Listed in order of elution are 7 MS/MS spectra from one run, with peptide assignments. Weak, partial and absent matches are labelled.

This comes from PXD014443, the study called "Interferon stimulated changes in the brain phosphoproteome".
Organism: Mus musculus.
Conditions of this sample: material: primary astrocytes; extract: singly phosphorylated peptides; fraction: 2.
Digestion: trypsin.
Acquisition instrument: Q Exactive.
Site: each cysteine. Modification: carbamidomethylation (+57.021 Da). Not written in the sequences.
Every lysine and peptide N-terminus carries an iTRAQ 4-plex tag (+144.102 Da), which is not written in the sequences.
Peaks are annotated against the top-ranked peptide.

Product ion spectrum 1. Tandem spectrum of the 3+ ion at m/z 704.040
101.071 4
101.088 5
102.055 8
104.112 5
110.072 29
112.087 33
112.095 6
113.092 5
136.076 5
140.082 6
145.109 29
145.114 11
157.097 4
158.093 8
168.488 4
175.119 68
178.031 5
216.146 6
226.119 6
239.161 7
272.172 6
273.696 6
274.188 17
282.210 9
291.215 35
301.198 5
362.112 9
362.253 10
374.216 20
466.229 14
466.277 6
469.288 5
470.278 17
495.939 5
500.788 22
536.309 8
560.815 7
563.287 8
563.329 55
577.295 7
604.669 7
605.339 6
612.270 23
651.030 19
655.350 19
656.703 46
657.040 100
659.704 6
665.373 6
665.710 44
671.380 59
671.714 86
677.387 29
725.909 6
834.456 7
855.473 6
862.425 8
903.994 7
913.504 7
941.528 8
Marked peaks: [(101.071, "immonium Q"), (112.087, "immonium R-NH3"), (113.092, "immonium R-NH3+i"), (145.109, "whole tag"), (158.093, "y1-NH3"), (175.119, "y1"), (216.146, "b1"), (272.172, "y2"), (374.216, "b3"), (466.277, "y4"), (469.288, "b4-H2O"), (500.788, "y9²⁺"), (536.309, "y10²⁺"), (563.329, "y5"), (671.380, "p-H3PO4³⁺"), (671.714, "p-H3PO4³⁺+i"), (855.473, "b7-NH3"), (941.528, "b8-H3PO4")]
ID: AASIQRTS[Phospho]APPSRPPPPR
Match confidence: 0.70
Competing matches: AASIQRT[Phospho]SAPPSRPPPPR (0.15); other (0.15)

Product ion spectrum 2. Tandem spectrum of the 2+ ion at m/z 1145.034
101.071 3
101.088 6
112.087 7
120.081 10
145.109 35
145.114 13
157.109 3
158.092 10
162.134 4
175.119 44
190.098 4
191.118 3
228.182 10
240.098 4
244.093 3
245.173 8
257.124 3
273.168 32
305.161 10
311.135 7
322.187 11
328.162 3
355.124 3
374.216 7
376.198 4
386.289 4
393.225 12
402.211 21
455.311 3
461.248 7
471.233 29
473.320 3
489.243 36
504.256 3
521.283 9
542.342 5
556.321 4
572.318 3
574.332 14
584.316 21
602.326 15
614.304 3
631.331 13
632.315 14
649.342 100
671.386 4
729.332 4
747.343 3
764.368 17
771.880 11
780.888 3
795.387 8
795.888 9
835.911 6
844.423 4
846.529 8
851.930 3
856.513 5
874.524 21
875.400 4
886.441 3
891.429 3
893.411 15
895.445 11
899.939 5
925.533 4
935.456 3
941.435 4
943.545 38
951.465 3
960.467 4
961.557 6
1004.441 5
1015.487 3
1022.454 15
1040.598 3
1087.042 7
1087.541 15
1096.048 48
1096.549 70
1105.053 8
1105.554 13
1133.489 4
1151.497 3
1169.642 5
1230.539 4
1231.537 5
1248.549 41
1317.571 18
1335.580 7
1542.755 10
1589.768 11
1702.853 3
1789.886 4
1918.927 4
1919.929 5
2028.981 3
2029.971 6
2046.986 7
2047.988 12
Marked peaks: [(101.071, "immonium Q"), (112.087, "immonium R-NH3"), (120.081, "immonium F"), (145.109, "whole tag"), (157.109, "y1-H2O"), (158.092, "y1-NH3"), (175.119, "y1"), (244.093, "internal DQ"), (245.173, "a1"), (257.124, "internal QQ"), (273.168, "b1"), (305.161, "y2-NH3"), (322.187, "y2"), (328.162, "internal QQA"), (374.216, "a2"), (376.198, "y3-NH3"), (386.289, "internal LK"), (393.225, "y3"), (402.211, "b2"), (455.311, "internal SLK-H2O"), (461.248, "a3"), (471.233, "b3-H2O"), (473.320, "internal SLK"), (489.243, "b3"), (504.256, "y4-NH3"), (521.283, "y4"), (574.332, "a4"), (584.316, "b4-H2O"), (602.326, "b4"), (632.315, "y5-NH3"), (649.342, "y5"), (747.343, "y6-NH3"), (764.368, "y6"), (771.880, "b11-H3PO4²⁺"), (795.387, "y12-H3PO4²⁺"), (795.888, "y12-H3PO4²⁺+i"), (835.911, "b12-H3PO4²⁺"), (846.529, "a5"), (851.930, "y13-H3PO4²⁺"), (856.513, "b5-H2O"), (874.524, "b5"), (875.400, "y7-H2O"), (893.411, "y7"), (895.445, "y14-H3PO4²⁺"), (899.939, "b13-H3PO4²⁺"), (935.456, "b14-H3PO4²⁺"), (943.545, "b6-H3PO4"), (1004.441, "y8-H2O"), (1022.454, "y8"), (1040.598, "b7-H3PO4"), (1096.048, "p-H3PO4²⁺"), (1096.549, "p-H3PO4²⁺+i"), (1133.489, "y9-H2O"), (1151.497, "y9"), (1169.642, "b8-H3PO4"), (1230.539, "y10-H2O"), (1231.537, "y10-H2O+i"), (1248.549, "y10"), (1317.571, "y11-H3PO4"), (1542.755, "b11-H3PO4"), (1589.768, "y12-H3PO4"), (1702.853, "y13-H3PO4"), (1789.886, "y14-H3PO4"), (1918.927, "y15-H3PO4"), (1919.929, "y15-H3PO4+i")]
ID: QESLKS[Phospho]PEEEDQQAFR
Match confidence: 0.99
Competing matches: none close
Matched intensity: 82%; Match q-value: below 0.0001

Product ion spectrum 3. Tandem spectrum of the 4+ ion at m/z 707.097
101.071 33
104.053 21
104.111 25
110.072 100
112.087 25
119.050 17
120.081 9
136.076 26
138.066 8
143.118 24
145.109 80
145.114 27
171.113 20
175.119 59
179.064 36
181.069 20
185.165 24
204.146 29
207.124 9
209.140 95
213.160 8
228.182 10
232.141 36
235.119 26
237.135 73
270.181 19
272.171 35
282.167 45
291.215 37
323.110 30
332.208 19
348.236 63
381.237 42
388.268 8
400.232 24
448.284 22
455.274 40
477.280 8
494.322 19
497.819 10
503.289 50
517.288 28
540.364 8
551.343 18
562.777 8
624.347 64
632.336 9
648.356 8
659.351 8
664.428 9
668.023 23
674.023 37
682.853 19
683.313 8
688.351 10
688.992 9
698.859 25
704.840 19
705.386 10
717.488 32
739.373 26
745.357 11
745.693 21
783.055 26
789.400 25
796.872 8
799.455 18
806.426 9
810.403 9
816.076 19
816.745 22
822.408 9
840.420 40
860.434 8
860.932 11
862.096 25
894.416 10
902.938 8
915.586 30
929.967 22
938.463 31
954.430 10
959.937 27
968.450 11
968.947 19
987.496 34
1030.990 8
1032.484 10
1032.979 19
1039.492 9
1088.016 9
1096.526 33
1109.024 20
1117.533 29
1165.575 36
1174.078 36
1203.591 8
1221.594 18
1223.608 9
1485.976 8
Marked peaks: [(101.071, "immonium Q"), (104.053, "immonium M"), (110.072, "immonium H"), (112.087, "immonium R-NH3"), (136.076, "immonium Y"), (145.109, "whole tag"), (175.119, "y1"), (270.181, "internal VIG"), (272.171, "y2"), (282.167, "b1"), (381.237, "b2"), (494.322, "b3"), (551.343, "b4"), (648.356, "y5"), (664.428, "b5"), (688.351, "y6-NH3"), (704.840, "y14²⁺"), (705.386, "y6"), (789.400, "y7-NH3"), (806.426, "y7"), (902.938, "y18-H3PO4²⁺"), (968.450, "y19-H3PO4²⁺"), (968.947, "y19-H3PO4²⁺+i"), (1032.484, "y20-H3PO4²⁺"), (1032.979, "y20-H3PO4²⁺+i"), (1117.533, "y22-H3PO4²⁺"), (1174.078, "y23-H3PO4²⁺"), (1223.608, "y24-H3PO4²⁺")]
ID: HVIGLQMGS[Phospho]NRGASQAGMTGYGRPR
Match confidence: 0.90
Competing matches: HVIGLQMGSNRGAS[Phospho]QAGMTGYGRPR (0.05)
Matched intensity: 31%; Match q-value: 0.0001

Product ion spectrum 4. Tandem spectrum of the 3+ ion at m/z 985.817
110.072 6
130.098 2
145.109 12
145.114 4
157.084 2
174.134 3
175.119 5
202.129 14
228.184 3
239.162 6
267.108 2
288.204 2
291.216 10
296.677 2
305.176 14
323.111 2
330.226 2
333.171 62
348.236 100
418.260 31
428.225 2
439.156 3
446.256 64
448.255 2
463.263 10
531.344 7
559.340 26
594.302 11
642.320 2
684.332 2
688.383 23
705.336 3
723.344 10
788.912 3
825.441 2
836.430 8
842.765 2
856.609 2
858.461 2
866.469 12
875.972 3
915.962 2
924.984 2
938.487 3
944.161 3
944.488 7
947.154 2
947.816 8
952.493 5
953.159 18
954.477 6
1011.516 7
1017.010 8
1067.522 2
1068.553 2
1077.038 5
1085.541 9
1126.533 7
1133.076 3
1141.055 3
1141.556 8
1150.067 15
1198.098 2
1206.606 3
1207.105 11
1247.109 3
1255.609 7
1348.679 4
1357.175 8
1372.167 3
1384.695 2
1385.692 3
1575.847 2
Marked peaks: [(110.072, "immonium H"), (145.109, "whole tag"), (174.134, "a1"), (202.129, "b1"), (267.108, "internal EH"), (291.216, "y1"), (305.176, "a2"), (330.226, "y2-H2O"), (333.171, "b2"), (348.236, "y2"), (418.260, "a3"), (439.156, "internal HEGD"), (446.256, "b3"), (463.263, "y3"), (531.344, "a4"), (559.340, "b4"), (594.302, "y4"), (688.383, "b5"), (705.336, "y5-H2O"), (723.344, "y5"), (825.441, "b6"), (836.430, "y6"), (866.469, "y13-H3PO4²⁺"), (952.493, "y15-H3PO4²⁺"), (953.159, "p-H3PO4³⁺"), (954.477, "b7"), (1017.010, "y16-H3PO4²⁺"), (1085.541, "y17-H3PO4²⁺"), (1126.533, "b9"), (1150.067, "y18-H3PO4²⁺"), (1198.098, "b19-H3PO4²⁺"), (1206.606, "y19-H3PO4²⁺")]
ID: GMIIEHEGDRPAS[Phospho]KTEIEMDGK
Match confidence: 0.60
Competing matches: GMIIEHEGDRPASKT[Phospho]EIEMDGK (0.35)

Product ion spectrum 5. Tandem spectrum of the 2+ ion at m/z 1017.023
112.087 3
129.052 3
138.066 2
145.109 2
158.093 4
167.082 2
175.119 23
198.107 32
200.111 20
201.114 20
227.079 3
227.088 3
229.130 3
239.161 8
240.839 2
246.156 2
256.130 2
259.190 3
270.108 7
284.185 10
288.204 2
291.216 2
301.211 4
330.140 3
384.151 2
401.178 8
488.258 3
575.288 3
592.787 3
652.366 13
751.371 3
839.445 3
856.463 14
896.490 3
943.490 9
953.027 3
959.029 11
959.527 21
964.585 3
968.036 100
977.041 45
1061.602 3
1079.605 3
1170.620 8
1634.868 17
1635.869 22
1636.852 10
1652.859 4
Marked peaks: [(112.087, "immonium R-NH3"), (145.109, "whole tag"), (158.093, "y1-NH3"), (175.119, "y1"), (229.130, "y2-NH3"), (246.156, "y2"), (256.130, "internal SPA"), (301.211, "b1"), (330.140, "internal SGGQ"), (488.258, "y5"), (575.288, "y6"), (652.366, "b6-H3PO4"), (856.463, "y9"), (943.490, "y10"), (968.036, "p-H3PO4²⁺"), (1079.605, "b11-H3PO4"), (1170.620, "y13"), (1634.868, "y19-H3PO4"), (1635.869, "y19-H3PO4+i")]
ID: RPAGGS[Phospho]LGAVSPALSGGQAR
Match confidence: 0.90
Competing matches: none close
Matched intensity: 49%; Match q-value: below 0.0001

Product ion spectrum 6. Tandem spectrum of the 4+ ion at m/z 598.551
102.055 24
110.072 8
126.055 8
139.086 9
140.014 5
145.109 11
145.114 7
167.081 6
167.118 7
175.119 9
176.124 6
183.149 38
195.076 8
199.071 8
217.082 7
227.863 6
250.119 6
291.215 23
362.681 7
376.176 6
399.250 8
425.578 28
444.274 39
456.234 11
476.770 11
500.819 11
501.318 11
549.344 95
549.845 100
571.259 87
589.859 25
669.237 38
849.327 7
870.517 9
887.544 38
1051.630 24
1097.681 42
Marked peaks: [(102.055, "immonium E"), (145.109, "whole tag"), (199.071, "internal SE-H2O"), (217.082, "internal SE"), (291.215, "y1"), (444.274, "y6²⁺"), (456.234, "b3-H3PO4"), (500.819, "y7²⁺"), (501.318, "y7²⁺+i"), (549.344, "y8²⁺"), (549.845, "y8²⁺+i"), (571.259, "b4-H3PO4"), (669.237, "b4"), (849.327, "b6-H2O"), (870.517, "y6-NH3"), (887.544, "y6"), (1097.681, "y8")]
ID: QNS[Phospho]DPTSENPPLPTRIEK
Match confidence: 0.90
Competing matches: none close
Matched intensity: 71%; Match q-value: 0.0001

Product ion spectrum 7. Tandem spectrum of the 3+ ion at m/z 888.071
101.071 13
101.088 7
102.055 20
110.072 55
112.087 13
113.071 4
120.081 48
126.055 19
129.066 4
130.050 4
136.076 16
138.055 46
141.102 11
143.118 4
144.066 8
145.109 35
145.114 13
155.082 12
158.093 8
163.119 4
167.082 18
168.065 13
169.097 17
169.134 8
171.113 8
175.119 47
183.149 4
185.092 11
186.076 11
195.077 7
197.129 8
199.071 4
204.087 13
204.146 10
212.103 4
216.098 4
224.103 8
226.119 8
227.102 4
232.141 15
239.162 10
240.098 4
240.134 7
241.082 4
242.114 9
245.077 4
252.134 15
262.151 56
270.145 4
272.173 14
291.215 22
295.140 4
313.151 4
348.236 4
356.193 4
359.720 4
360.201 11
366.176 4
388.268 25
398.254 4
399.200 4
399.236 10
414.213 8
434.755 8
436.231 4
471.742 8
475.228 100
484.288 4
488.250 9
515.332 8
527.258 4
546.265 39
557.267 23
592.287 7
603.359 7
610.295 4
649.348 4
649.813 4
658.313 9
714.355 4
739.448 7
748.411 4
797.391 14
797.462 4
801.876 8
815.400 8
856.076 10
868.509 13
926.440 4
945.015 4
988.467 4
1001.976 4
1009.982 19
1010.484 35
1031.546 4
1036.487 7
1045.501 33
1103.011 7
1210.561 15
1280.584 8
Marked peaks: [(101.071, "immonium Q"), (102.055, "immonium E"), (112.087, "immonium R-NH3"), (120.081, "immonium F"), (145.109, "whole tag"), (158.093, "y1-NH3"), (175.119, "y1"), (204.146, "a1"), (232.141, "b1"), (240.134, "internal APA"), (252.134, "internal PAT-H2O"), (262.151, "y2"), (270.145, "internal PAT"), (360.201, "b2"), (414.213, "internal EQR"), (471.742, "y8-H3PO4²⁺"), (475.228, "b3"), (488.250, "internal PATFA"), (546.265, "b4"), (557.267, "y5-H3PO4"), (658.313, "y6-H3PO4"), (714.355, "b6"), (797.391, "b7-H2O"), (801.876, "y14-H3PO4²⁺"), (815.400, "b7"), (1009.982, "y18-H3PO4²⁺"), (1010.484, "y18-H3PO4²⁺+i"), (1045.501, "y19-H3PO4²⁺"), (1103.011, "y20-H3PO4²⁺")]
ID: SQDAPATFAFSPEEQRTPS[Phospho]ESR
Match confidence: 0.75
Competing matches: SQDAPATFAFSPEEQRT[Phospho]PSESR (0.15); SQDAPATFAFSPEEQRTPSES[Phospho]R (0.05)